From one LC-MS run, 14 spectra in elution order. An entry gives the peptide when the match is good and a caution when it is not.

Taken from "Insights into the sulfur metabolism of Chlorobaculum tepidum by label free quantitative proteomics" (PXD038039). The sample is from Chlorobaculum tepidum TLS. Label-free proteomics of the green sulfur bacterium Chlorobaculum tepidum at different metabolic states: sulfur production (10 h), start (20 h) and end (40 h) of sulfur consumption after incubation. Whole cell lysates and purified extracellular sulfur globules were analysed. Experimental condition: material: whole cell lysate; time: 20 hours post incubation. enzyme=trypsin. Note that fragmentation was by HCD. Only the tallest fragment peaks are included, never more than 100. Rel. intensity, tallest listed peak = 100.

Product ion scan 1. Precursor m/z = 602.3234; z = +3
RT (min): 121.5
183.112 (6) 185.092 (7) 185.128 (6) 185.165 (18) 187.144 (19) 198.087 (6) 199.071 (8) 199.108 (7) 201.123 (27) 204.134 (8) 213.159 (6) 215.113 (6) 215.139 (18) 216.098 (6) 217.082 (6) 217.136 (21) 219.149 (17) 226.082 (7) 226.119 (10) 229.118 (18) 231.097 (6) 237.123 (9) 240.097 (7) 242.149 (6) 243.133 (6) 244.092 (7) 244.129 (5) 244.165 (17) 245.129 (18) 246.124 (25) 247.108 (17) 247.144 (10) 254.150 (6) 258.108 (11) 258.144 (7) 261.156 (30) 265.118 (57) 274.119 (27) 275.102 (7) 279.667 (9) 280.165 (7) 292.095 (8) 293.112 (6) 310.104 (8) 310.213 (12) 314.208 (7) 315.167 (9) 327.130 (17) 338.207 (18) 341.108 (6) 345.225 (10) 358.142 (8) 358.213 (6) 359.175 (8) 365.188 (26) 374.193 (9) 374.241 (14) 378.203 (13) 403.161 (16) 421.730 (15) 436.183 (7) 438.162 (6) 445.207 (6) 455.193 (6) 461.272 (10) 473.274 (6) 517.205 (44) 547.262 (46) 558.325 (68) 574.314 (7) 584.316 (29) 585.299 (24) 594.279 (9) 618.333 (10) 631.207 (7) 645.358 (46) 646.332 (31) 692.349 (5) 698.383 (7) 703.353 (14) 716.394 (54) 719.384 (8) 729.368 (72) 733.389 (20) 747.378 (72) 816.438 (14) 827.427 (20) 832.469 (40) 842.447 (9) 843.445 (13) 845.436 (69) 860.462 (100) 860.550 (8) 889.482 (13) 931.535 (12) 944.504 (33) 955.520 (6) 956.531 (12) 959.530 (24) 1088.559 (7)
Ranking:
#1 RNFEVTLVEASPSLGGK selected as M+1	high
Fragment annotation:
* 183.112 = internal VT-H2O
* 185.092 = internal SP
* 185.165 = internal LV-CO
* 187.144 = internal TL-CO
* 201.123 = internal VT
* 204.134 = y2
* 213.159 = internal LV
* 215.139 = internal TL
* 229.118 = internal EV
* 244.129 = y3-NH3
* 258.144 = internal SLG
* 261.156 = y3
* 279.667 = y6^2
* 314.208 = internal VTL
* 315.167 = internal SLGG
* 365.188 = b6-H2O^2
* 374.193 = b6^2
* 374.241 = y4
* 421.730 = b7-H2O^2
* 461.272 = y5
* 547.262 = b4
* 558.325 = y6
* 618.333 = a5
* 645.358 = y7
* 646.332 = b5
* 698.383 = y8-H2O
* 716.394 = y8
* 719.384 = a6
* 729.368 = b6-H2O
* 747.378 = b6
* 827.427 = y9-H2O
* 832.469 = a7
* 842.447 = b7-H2O
* 843.445 = b7-H2O iso1
* 845.436 = y9
* 860.462 = b7
* 931.535 = a8
* 944.504 = y10
* 959.530 = b8

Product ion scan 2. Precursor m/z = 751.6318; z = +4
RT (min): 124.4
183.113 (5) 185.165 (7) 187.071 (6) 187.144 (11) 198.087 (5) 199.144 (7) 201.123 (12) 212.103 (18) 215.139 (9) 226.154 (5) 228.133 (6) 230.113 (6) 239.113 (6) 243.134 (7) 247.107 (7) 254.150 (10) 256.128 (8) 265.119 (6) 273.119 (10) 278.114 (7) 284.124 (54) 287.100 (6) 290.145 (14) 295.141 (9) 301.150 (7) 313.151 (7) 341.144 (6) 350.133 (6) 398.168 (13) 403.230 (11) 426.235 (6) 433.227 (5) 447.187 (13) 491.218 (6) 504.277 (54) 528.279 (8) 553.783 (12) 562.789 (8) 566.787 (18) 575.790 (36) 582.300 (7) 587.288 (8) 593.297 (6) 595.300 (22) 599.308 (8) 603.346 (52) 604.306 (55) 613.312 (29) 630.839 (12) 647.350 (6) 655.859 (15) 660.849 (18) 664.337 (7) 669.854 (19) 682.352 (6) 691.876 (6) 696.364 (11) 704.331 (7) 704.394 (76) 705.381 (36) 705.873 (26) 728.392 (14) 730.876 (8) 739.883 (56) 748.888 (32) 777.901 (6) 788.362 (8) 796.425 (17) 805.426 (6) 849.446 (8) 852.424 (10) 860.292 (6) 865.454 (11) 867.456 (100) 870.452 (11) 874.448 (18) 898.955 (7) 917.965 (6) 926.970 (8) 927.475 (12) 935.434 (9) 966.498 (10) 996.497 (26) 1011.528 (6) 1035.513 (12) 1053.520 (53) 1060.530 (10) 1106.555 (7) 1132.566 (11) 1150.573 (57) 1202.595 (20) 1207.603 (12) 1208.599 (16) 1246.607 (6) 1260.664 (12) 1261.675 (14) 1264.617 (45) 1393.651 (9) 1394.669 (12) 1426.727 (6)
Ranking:
#1 KDGNITVHTGTTIASIEGGPGEYTVTIDR selected as M+1	high
Fragment annotation:
* 183.113 = internal TV-H2O
* 187.071 = internal EG
* 187.144 = internal IT-CO
* 201.123 = internal TV
* 212.103 = internal GGP
* 215.139 = internal IT
* 228.133 = internal NI
* 239.113 = internal HT
* 243.134 = internal IE
* 247.107 = internal YT-H2O
* 256.128 = b5-NH3^2
* 265.119 = internal YT
* 273.119 = y2-NH3
* 284.124 = b3-NH3
* 287.100 = internal DGN
* 290.145 = y2
* 301.150 = b3
* 341.144 = internal EGGP
* 350.133 = internal GEY
* 398.168 = b4-NH3
* 403.230 = y3
* 433.227 = b8^2
* 447.187 = internal PGEY
* 504.277 = y4
* 528.279 = b5
* 553.783 = b11-H2O^2
* 562.789 = b11^2
* 566.787 = y10-H2O^2
* 575.790 = y10^2
* 595.300 = y11-H2O^2
* 599.308 = b18^3
* 603.346 = y5
* 604.306 = y11^2
* 613.312 = b12^2
* 660.849 = b13-H2O^2
* 669.854 = b13^2
* 696.364 = b14-H2O^2
* 704.394 = y6
* 728.392 = b7
* 739.883 = b15-H2O^2
* 748.888 = b15^2
* 796.425 = b16-H2O^2
* 805.426 = b16^2
* 849.446 = y7-H2O
* 865.454 = b8
* 867.456 = y7
* 917.965 = b19-H2O^2
* 926.970 = b19^2
* 927.475 = b19^2 iso1
* 966.498 = b9
* 996.497 = y8
* 1035.513 = y9-H2O
* 1053.520 = y9
* 1060.530 = y21-H2O^2
* 1106.555 = b11-H2O
* 1132.566 = y10-H2O
* 1150.573 = y10
* 1207.603 = y11
* 1208.599 = b12-NH3
* 1246.607 = y12-H2O
* 1264.617 = y12
* 1393.651 = y13

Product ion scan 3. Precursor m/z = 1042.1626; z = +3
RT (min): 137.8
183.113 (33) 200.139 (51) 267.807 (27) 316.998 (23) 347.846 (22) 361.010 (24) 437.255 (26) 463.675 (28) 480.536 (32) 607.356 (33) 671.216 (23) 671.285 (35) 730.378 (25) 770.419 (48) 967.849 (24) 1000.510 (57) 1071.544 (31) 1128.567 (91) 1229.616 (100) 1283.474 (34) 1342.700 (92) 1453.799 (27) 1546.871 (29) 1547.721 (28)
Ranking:
#1 QVEYM(ox)SAHLGNTYDGVITGATEYGIYVR selected as M+1	fairly high
Fragment annotation:
* 200.139 = a2
* 437.255 = y3
* 607.356 = y5
* 770.419 = y6
* 1000.510 = y8
* 1071.544 = y9
* 1128.567 = y10
* 1229.616 = y11
* 1342.700 = y12

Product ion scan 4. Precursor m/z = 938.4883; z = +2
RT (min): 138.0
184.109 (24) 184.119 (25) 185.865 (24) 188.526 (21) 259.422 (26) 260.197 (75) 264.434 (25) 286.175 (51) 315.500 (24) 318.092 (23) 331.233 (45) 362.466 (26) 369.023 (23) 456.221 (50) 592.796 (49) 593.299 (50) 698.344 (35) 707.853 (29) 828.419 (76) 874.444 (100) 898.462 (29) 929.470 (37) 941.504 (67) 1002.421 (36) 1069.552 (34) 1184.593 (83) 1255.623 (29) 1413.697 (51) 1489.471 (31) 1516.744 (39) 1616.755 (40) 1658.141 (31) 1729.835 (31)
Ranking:
#1 RPSDVTTAIQDATGMALK selected as M+1	high
Fragment annotation:
* 260.197 = y2
* 286.175 = internal TAI
* 331.233 = y3
* 456.221 = b4
* 592.796 = b11^2
* 593.299 = b11^2 iso1
* 698.344 = b14-H2O^2
* 828.419 = b8
* 929.470 = p-NH3^2
* 941.504 = b9
* 1069.552 = b10
* 1184.593 = b11
* 1255.623 = b12
* 1413.697 = b14
* 1516.744 = y15-H2O

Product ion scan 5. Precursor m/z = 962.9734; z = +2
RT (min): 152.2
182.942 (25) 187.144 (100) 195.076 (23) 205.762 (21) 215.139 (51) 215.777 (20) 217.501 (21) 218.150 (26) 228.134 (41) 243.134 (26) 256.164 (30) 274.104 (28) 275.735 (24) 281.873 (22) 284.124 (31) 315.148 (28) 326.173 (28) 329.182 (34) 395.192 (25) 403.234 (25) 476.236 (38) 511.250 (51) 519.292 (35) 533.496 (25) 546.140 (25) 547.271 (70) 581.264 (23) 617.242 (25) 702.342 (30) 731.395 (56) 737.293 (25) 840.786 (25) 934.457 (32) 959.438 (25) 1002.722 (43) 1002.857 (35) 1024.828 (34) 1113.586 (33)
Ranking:
#1 ETLNAFADAM(ox)IAIAEEAK selected as M+1	low
Fragment annotation:
* 218.150 = y2
* 256.164 = internal AIA
* 326.173 = b3-H2O
* 329.182 = y3-H2O
* 476.236 = y4
* 511.250 = b5-H2O
* 547.271 = y5
* 731.395 = y7

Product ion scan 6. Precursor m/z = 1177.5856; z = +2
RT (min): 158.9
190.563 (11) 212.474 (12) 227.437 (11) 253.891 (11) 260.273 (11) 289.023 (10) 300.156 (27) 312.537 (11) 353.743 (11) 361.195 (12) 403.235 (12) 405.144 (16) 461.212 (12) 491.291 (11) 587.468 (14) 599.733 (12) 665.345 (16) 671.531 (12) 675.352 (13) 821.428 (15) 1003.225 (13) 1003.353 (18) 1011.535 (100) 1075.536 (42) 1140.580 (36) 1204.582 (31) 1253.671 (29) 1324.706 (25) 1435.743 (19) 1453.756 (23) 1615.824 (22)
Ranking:
#1 LADLNFYQAIEPAQNPM(ox)VFR selected as M+1	low
Fragment annotation:
* 300.156 = b3
* 665.345 = y5
* 1011.535 = y9-CH4SO
* 1075.536 = y9
* 1140.580 = y10-CH4SO
* 1204.582 = y10
* 1253.671 = y11-CH4SO
* 1324.706 = y12-CH4SO
* 1615.824 = y14-CH4SO

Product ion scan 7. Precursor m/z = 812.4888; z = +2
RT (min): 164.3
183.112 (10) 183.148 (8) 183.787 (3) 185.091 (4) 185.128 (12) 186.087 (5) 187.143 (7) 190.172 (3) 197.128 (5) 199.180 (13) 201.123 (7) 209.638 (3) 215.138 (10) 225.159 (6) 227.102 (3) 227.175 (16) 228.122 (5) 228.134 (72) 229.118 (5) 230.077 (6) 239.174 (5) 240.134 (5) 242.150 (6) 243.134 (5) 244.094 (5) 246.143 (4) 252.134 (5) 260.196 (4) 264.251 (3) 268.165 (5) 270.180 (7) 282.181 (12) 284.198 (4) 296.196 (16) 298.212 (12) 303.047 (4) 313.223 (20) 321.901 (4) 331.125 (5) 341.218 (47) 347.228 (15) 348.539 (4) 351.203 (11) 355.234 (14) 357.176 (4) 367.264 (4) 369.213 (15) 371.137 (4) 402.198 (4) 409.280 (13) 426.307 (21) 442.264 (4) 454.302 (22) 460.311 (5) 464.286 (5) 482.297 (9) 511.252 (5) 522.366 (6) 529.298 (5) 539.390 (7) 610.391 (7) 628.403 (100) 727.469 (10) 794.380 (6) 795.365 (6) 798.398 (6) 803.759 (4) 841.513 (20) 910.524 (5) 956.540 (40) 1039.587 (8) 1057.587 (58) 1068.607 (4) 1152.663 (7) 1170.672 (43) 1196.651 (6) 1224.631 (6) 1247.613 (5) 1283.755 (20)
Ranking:
#1 GVALLLTN(deam)NVPALSLK	high
Fragment annotation:
* 183.112 = internal LS-H2O
* 185.128 = internal AL
* 187.143 = internal LT-CO
* 197.128 = internal VP
* 199.180 = internal LL-CO
* 201.123 = internal LS
* 215.138 = internal LT
* 227.175 = internal LL
* 228.134 = b3
* 230.077 = internal N(deam)N
* 260.196 = y2
* 268.165 = internal VPA
* 282.181 = internal PAL
* 284.198 = internal VAL
* 298.212 = internal ALL
* 313.223 = a4
* 331.125 = internal TN(deam)N
* 341.218 = b4
* 347.228 = y3
* 369.213 = internal PALS
* 426.307 = a5
* 454.302 = b5
* 460.311 = y4
* 482.297 = internal PALSL
* 529.298 = y10^2
* 610.391 = y6-H2O
* 628.403 = y6
* 727.469 = y7
* 841.513 = y8
* 956.540 = y9
* 1057.587 = y10
* 1152.663 = y11-H2O
* 1170.672 = y11
* 1283.755 = y12

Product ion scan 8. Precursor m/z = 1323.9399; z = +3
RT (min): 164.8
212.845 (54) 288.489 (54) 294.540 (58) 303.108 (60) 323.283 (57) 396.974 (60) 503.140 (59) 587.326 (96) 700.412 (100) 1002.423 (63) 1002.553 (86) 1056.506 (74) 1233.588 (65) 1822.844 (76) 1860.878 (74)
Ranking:
#1 ELIAENRYDEISEEMMPDDVLQQQM(ox)EDLGQQVR selected as M+2	very low
#2 ELIAENRYDEISEEMM(ox)PDDVLQQQMEDLGQQVR selected as M+2	very low
#3 ELIAENRYDEISEEM(ox)MPDDVLQQQMEDLGQQVR selected as M+2	very low
Positional isomers that this scan does not fully resolve.
Fragment annotation, taking the likeliest candidate:
* 587.326 = y5
* 700.412 = y6
* 1233.588 = b10
* 1822.844 = b15

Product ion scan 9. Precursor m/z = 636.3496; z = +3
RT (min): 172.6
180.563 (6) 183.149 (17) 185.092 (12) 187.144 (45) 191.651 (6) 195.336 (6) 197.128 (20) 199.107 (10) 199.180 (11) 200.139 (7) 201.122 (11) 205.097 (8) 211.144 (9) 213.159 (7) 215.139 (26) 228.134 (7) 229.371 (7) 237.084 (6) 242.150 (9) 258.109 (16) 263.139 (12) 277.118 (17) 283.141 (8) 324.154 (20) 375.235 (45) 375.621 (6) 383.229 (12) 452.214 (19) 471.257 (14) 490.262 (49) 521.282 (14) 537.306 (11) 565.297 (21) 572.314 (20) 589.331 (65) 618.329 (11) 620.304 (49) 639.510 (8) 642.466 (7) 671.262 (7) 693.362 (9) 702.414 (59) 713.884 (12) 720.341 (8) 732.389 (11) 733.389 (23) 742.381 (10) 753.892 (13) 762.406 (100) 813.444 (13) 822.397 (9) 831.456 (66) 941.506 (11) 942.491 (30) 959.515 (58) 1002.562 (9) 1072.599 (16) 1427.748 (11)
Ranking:
#1 ITPAPPEQIQELVDSLR selected as M+1	high
Fragment annotation:
* 187.144 = a2
* 197.128 = b2-H2O
* 199.107 = internal TP
* 201.122 = internal SL
* 213.159 = internal LV
* 215.139 = b2
* 242.150 = internal QI
* 258.109 = internal EQ
* 324.154 = internal PPE
* 375.235 = y3
* 383.229 = b4
* 452.214 = internal PPEQ
* 471.257 = y8-H2O^2
* 490.262 = y4
* 565.297 = internal PPEQI
* 589.331 = y5
* 620.304 = internal PAPPEQ
* 702.414 = y6
* 713.884 = y12^2
* 753.892 = y13-NH3^2
* 762.406 = y13^2
* 813.444 = y7-H2O
* 831.456 = y7
* 941.506 = y8-H2O
* 942.491 = y8-NH3
* 959.515 = y8
* 1072.599 = y9

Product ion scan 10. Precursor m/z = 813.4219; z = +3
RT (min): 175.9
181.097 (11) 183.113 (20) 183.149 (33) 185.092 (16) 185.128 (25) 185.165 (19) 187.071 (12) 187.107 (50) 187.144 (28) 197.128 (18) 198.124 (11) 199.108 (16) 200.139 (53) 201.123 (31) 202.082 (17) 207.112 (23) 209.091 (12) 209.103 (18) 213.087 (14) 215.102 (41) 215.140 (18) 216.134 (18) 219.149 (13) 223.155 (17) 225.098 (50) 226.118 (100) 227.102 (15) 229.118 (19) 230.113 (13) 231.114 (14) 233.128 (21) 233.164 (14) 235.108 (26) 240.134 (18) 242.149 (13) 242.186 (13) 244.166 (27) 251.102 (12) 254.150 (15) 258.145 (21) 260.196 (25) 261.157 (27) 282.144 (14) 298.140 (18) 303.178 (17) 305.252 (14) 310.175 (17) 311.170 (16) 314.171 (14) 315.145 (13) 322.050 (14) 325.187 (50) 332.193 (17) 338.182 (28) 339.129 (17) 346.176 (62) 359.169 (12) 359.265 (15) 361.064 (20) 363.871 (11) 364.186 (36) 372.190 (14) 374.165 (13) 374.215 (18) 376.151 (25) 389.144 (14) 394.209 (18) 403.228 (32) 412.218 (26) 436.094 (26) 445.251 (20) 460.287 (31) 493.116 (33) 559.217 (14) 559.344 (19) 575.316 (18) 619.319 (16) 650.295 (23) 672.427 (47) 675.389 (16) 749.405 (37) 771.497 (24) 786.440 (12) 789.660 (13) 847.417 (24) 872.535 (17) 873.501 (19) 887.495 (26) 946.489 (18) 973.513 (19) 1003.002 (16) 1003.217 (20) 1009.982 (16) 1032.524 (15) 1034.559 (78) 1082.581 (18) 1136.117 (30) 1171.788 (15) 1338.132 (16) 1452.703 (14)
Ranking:
#1 ISYLPQVSPYDADDTVLEAVLK selected as M+2	medium
#2 ISYLPQ(deam)VSPYDADDTVLEAVLK selected as M+1	very low
The extra dalton could be deamidation or an isotope peak.
Fragment annotation, taking the likeliest candidate:
* 183.113 = b2-H2O
* 201.123 = b2
* 242.186 = y2-H2O
* 260.196 = y2
* 346.176 = b3-H2O
* 359.265 = y3
* 364.186 = b3
* 559.344 = y5
* 672.427 = y6
* 771.497 = y7

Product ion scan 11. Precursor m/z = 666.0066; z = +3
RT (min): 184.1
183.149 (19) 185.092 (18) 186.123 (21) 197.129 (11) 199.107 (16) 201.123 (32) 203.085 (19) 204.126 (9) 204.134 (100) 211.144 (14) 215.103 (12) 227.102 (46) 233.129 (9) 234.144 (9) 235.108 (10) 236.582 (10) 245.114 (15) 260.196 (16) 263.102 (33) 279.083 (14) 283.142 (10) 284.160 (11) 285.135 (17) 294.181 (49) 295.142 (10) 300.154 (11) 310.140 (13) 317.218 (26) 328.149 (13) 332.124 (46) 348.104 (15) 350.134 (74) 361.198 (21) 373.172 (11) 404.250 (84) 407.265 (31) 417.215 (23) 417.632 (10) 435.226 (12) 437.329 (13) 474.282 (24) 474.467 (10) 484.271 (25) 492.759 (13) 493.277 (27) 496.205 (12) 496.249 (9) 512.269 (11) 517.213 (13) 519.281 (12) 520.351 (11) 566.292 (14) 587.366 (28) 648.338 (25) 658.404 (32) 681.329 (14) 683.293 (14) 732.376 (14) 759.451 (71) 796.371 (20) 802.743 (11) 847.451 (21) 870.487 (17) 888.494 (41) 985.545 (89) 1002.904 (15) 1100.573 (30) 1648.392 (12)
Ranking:
#1 MM(ox)SIGFLVDPETALIWR selected as M+1	medium
#2 M(ox)MSIGFLVDPETALIWR selected as M+1	very low
Positional isomers that this scan does not fully resolve.
Fragment annotation, taking the likeliest candidate:
* 279.083 = b2
* 310.140 = internal PET-H2O
* 328.149 = internal PET
* 348.104 = b3-H2O
* 361.198 = y2
* 474.282 = y3
* 484.271 = y8-H2O^2
* 493.277 = y8^2
* 512.269 = internal PETAL
* 587.366 = y4
* 658.404 = y5
* 683.293 = b6
* 732.376 = b7-CH4SO
* 759.451 = y6
* 796.371 = b7
* 870.487 = y7-H2O
* 888.494 = y7
* 985.545 = y8
* 1100.573 = y9

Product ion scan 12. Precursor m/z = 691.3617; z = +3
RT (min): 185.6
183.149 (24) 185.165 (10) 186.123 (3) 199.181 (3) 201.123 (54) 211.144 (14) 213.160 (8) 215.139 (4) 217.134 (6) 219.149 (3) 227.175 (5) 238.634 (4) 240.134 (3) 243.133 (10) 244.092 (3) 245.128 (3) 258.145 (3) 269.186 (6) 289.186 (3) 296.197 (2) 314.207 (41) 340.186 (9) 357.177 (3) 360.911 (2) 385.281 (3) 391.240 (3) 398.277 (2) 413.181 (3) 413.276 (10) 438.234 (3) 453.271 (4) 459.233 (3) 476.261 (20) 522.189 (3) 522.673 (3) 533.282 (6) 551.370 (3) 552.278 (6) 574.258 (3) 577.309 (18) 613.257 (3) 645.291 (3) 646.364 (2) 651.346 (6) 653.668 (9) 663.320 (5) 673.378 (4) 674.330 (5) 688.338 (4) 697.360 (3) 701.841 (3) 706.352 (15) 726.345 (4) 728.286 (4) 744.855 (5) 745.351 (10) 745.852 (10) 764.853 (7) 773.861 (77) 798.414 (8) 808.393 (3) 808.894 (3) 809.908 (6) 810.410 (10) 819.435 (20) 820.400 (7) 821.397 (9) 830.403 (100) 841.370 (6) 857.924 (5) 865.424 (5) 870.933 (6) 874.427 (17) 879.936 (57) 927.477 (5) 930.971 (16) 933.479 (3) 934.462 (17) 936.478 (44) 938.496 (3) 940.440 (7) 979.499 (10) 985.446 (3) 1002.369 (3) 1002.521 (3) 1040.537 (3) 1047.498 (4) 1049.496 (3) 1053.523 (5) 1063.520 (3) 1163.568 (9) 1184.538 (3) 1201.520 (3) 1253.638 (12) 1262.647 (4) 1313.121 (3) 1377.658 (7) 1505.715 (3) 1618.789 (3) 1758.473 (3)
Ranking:
#1 SLLVIGSLAFDDIETPFGR with a sodium ion in place of a proton (+21.982 Da) (unlocalised)	fairly high
Fragment annotation:
* 185.165 = internal LV-CO
* 199.181 = internal LL-CO
* 201.123 = b2
* 213.160 = internal LV
* 215.139 = internal IE-CO
* 217.134 = internal PF-CO
* 227.175 = internal LL
* 238.634 = y4^2
* 240.134 = internal IGS-H2O
* 243.133 = internal IE
* 245.128 = internal PF
* 258.145 = internal IGS
* 296.197 = b3-H2O
* 314.207 = b3
* 385.281 = a4
* 413.276 = b4
* 459.233 = y4-NH3
* 476.261 = y4
* 577.309 = y5
* 645.291 = y11^2
* 688.338 = y6-H2O
* 706.352 = y6
* 745.351 = y13^2
* 745.852 = y13^2 iso1
* 764.853 = y14-H2O^2
* 773.861 = y14^2
* 819.435 = y7
* 821.397 = y15-H2O^2
* 830.403 = y15^2
* 870.933 = y16-H2O^2
* 879.936 = y16^2
* 927.477 = y17-H2O^2
* 934.462 = y8
* 936.478 = y17^2
* 1201.520 = y10-NH3
* 1253.638 = b12

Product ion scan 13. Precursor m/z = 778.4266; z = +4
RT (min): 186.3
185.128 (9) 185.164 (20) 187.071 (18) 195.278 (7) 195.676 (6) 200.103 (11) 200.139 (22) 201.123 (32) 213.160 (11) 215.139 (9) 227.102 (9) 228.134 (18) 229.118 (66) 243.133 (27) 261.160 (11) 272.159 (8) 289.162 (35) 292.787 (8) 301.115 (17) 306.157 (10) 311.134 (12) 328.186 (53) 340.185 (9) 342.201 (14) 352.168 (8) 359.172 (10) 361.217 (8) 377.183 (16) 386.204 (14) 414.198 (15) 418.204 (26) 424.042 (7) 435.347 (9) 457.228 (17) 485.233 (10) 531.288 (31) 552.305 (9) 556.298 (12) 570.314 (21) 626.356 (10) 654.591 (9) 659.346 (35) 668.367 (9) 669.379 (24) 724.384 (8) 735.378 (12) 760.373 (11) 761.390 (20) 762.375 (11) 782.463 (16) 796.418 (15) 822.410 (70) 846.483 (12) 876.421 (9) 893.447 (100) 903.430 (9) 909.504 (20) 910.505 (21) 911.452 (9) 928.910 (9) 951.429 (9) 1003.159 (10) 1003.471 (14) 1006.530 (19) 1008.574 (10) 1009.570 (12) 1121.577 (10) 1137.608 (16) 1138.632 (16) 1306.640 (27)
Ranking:
#1 IDVIEVIKPEIEAQLIGENIAYQLENR selected as M+1	high
Fragment annotation:
* 185.128 = internal IA
* 185.164 = internal VI-CO
* 187.071 = internal GE
* 200.103 = internal AQ
* 200.139 = internal NI-CO
* 201.123 = a2
* 213.160 = internal VI
* 215.139 = internal IE-CO
* 227.102 = internal PE
* 228.134 = internal NI
* 229.118 = b2
* 243.133 = internal IE
* 289.162 = y2
* 301.115 = internal GEN
* 328.186 = b3
* 340.185 = internal PEI
* 342.201 = internal VIE
* 414.198 = internal IGEN
* 418.204 = y3
* 457.228 = internal DVIE
* 485.233 = internal QLEN
* 531.288 = y4
* 552.305 = b5-H2O
* 570.314 = b5
* 659.346 = y5
* 669.379 = b6
* 782.463 = b7
* 822.410 = y6
* 876.421 = y7-NH3
* 893.447 = y7
* 1006.530 = y8
* 1306.640 = y11

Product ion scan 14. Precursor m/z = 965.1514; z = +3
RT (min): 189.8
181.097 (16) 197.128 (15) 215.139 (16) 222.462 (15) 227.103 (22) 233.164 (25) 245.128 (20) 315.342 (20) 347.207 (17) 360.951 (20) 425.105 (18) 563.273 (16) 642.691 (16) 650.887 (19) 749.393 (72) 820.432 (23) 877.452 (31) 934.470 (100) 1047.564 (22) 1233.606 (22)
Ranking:
#1 LDWFIALADDTGLEVDALGGAPGVYSAR selected as M+1	low
Fragment annotation:
* 749.393 = y7
* 820.432 = y8
* 877.452 = y9
* 934.470 = y10
* 1047.564 = y11
* 1233.606 = y13